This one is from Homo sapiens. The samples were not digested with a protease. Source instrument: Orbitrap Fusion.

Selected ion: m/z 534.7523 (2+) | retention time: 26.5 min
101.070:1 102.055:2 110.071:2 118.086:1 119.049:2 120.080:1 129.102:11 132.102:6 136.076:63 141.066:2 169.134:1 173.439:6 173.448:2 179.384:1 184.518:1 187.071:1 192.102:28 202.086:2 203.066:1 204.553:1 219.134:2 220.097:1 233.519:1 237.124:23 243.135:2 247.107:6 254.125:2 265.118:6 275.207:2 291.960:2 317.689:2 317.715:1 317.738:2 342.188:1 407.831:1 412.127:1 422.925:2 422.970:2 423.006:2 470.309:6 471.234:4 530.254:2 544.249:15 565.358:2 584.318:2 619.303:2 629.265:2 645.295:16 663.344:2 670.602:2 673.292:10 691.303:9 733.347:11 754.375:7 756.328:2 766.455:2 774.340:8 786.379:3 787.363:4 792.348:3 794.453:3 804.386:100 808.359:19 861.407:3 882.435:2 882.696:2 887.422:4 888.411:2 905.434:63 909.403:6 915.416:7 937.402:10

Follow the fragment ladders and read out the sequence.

The precursor ion (m/z 534.7523, charge 2+) has a neutral mass of 1067.490 Da.

Stepping through the y ions from the C-terminus, beginning from water plus a proton (19.018):
y1 132.102: +113.084 = L/I
y 619.303: +487.201 = a stretch of undetermined residues
y 733.347: +114.044 = N
y 804.386: +71.039 = A
y 905.434: +101.048 = T
What remains between the final y ion and the whole peptide (MH+)? 163.06 = Y

b-ion ladder, read starting at the N-terminus, from a single proton (1.007):
b2 265.118: +264.111 = a gap that may be T + Y (this step gives no order)
b 808.359: +543.241 = a stretch of undetermined residues
b 937.402: +129.043 = E
What is left from the last b ion to MH+ less water: 113.08 = L/I

Joining the ladders at b 808.359 and y 619.303: 358.16 = a stretch of undetermined residues

These steps get as far as YTAN[gap 358.16]EL, leaving the gaps open. Mass does not tell L from I, so L stands for either.

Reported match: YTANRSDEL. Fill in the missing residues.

358.16 Da is RSD, whose residues add up to 358.160.
Whole peptide: calculated 1067.488 Da, measured 1067.490.

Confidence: high, 99%
What each peak is:
102.055,immonium E
132.102,y_1
136.076,immonium Y
203.066,int. SD
237.124,a_2
243.135,y_2-H2O
247.107,b_2-H2O
265.118,b_2
342.188,int. ANR
619.303,y_5
733.347,y_6
786.379,y_7-H2O
787.363,y_7-NH3
804.386,y_7
808.359,b_7
887.422,y_8-H2O
888.411,y_8-NH3
905.434,y_8
909.403,a_8
937.402,b_8